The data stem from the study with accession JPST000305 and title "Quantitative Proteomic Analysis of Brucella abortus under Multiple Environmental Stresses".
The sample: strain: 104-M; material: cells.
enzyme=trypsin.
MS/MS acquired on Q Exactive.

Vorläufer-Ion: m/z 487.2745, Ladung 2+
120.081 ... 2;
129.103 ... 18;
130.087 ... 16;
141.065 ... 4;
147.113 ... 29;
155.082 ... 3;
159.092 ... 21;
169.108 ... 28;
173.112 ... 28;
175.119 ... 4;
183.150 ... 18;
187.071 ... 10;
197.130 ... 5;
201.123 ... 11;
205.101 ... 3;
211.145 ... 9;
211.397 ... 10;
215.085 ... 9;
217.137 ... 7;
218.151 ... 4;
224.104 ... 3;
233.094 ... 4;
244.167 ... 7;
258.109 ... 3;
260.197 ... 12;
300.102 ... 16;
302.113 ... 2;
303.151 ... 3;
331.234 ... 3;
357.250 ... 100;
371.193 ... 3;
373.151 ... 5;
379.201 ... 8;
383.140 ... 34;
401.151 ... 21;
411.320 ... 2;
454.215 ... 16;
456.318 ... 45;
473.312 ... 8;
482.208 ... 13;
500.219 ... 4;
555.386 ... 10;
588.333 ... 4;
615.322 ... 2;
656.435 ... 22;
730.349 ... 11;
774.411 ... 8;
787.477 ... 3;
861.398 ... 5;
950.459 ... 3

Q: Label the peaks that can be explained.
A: 129.103 is y1-H2O | 130.087 is y1-NH3 | 147.113 is y1 | 183.150 is internal-PL-CO | 187.071 is b2 | 197.130 is internal-VP | 201.123 is internal-TV | 205.101 is internal-MT-CO | 211.145 is internal-PL | 215.085 is internal-MT-H2O | 233.094 is internal-MT | 260.197 is y2 | 300.102 is b3-H2O | 357.250 is y3 | 401.151 is b4-H2O | 456.318 is y4 | 500.219 is b5-H2O | 555.386 is y5 | 656.435 is y6 | 787.477 is y7

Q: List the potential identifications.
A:
* EGMTVVPLK	high